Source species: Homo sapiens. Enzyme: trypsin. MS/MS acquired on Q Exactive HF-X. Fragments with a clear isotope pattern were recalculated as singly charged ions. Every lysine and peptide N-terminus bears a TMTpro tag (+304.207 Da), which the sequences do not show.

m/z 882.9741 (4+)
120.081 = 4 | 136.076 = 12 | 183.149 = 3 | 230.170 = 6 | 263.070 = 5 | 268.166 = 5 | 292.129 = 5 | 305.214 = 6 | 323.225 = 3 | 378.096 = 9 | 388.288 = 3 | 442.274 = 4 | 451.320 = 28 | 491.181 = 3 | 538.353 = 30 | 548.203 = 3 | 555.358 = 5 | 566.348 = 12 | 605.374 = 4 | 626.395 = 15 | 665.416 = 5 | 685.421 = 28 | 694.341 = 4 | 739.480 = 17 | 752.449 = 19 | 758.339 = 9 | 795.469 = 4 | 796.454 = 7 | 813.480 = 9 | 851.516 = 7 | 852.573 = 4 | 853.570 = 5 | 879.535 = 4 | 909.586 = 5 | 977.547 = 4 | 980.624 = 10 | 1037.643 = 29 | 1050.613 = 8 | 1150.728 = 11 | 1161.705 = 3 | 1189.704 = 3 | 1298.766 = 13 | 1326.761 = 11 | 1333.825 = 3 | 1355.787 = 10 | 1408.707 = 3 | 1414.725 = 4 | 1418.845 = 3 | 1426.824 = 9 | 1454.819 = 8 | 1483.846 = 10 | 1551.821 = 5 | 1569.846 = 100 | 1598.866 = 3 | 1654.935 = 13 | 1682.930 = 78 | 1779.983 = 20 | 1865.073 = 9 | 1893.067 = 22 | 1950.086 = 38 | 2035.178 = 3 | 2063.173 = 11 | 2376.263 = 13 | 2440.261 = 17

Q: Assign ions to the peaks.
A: 451.320 y(1), 538.353 y(2), 685.421 y(3), 813.480 y(4), 879.535 b(5), 1189.704 b(9), 1326.761 b(10), 1454.819 b(11), 1569.846 b(12), 1682.930 b(13), 1779.983 b(14), 1893.067 b(15), 1950.086 b(16), 2063.173 b(17), 2440.261 b(20), 795.469 y(4)-H2O, 796.454 y(4)-NH3, 2376.263 b(20)-CH4SO, 1161.705 a(9), 1298.766 a(10), 1426.824 a(11), 1654.935 a(13), 1865.073 a(15), 2035.178 a(17), 263.070 int. M[Oxidation]D, 268.166 int. PLG, 292.129 int. YQ, 378.096 int. M[Oxidation]DD, 491.181 int. LM[Oxidation]DD, 120.081 F immonium, 136.076 Y immonium, 305.214 tag ion

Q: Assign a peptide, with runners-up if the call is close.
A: AAYIRPGGVHQDLPLGLM[Oxidation]DDIYQFSK, secure, 98%